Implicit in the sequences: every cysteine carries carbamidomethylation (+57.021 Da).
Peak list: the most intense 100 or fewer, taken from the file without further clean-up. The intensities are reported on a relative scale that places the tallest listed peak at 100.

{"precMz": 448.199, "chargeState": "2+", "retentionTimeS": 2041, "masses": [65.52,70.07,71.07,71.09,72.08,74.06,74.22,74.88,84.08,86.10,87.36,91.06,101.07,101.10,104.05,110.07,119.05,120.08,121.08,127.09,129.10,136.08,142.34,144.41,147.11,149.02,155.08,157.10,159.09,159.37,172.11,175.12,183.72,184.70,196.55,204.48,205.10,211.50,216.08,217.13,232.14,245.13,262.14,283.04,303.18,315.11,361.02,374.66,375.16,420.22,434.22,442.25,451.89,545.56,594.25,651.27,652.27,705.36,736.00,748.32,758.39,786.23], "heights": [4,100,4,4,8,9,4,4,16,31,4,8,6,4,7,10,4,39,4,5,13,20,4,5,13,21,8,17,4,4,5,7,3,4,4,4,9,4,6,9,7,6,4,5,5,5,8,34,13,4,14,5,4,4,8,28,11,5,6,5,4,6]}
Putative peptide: FPGCMAGR - near certain, 99%
Modifications: only the fixed ones
Chemical formula: C37H58N12O10S2
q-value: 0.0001
Species: Sparus aurata
Stretches of unproven order: none
Ions assigned:
70.07 P immonium
71.07 P immonium+i
104.05 M immonium
120.08 F immonium
121.08 F immonium+i
127.09 int PG-CO
155.08 int PG
175.12 y1
217.13 a2
232.14 y2
245.13 b2
303.18 y3
315.11 int PGC
374.66 y7^2
375.16 y7^2+i
434.22 y4
594.25 y5
651.27 y6
652.27 y6+i
748.32 y7

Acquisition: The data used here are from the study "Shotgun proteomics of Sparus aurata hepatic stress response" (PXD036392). Source species: Sparus aurata. Peptides were produced with trypsin as the protease. These spectra were measured on Q Exactive.